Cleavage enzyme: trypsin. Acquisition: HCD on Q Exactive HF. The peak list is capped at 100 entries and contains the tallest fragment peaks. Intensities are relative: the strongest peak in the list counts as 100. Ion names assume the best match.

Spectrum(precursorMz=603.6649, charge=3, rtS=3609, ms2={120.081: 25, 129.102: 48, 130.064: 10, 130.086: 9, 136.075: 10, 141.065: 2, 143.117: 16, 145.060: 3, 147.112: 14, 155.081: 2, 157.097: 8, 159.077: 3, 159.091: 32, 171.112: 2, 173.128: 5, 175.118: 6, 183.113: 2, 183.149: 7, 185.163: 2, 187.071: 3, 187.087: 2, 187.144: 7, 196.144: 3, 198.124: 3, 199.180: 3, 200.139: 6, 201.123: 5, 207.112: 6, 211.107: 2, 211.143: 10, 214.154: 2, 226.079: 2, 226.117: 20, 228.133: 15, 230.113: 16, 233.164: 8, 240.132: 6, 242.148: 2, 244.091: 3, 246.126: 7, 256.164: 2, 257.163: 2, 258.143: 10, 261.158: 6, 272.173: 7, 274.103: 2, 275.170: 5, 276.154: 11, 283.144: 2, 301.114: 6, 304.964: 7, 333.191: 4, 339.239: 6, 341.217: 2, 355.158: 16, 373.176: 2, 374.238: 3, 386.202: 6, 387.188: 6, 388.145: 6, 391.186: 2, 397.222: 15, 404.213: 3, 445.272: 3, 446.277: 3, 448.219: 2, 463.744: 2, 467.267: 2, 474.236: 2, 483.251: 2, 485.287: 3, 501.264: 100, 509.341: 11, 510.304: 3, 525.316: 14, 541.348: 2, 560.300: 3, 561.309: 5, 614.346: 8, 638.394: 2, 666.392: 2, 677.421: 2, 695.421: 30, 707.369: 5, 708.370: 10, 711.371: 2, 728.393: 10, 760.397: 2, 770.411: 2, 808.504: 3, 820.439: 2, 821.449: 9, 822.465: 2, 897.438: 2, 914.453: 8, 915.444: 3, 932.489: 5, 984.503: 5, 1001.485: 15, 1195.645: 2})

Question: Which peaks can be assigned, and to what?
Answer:
y1 +K	147.112
y2 +E	276.154
y3 +Q	404.213
y4 +P	501.264
y5 +I	614.346
y6 +N	728.393
y8 +GE	914.453
y9 +S	1001.485
y12^2+ +IWI	707.369
b2 +GI	171.112
b5 +KPI	509.341
b6 +W	695.421
b7 +I	808.504
b11	1195.645
y1-H2O	129.102
y1-NH3	130.086
y2-H2O	258.143
y3-H2O	386.202
y3-NH3	387.188
y4-H2O	483.251
y6-NH3	711.371
a2	143.117
int. SG	145.060
int. GE-CO	159.077
int. IS-CO	173.128
int. IS-H2O	183.113
int. PI-CO	183.149
int. GE	187.071
int. PQ-CO	198.124
int. NI-CO	200.139
int. IS	201.123
int. PI	211.143
int. EN-H2O	226.079
int. PQ	226.117
int. NI	228.133
int. EN	244.091
int. SGE	274.103
int. GEN	301.114
int. IKP	339.239
int. PQE	355.158
int. SGEN	388.145
int. PIW	397.222
int. PIWI	510.304
int. KPIW	525.316
imm. W	159.091

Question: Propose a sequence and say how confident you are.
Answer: GIKPIWISGENIPQEK (99%)

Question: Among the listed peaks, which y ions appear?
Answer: y1, y2, y3, y4, y5, y6, y8, y9 and y12.

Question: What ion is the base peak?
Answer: Peak m/z 501.264 -> y4: the last 4 residues (PQEK), charge 1+.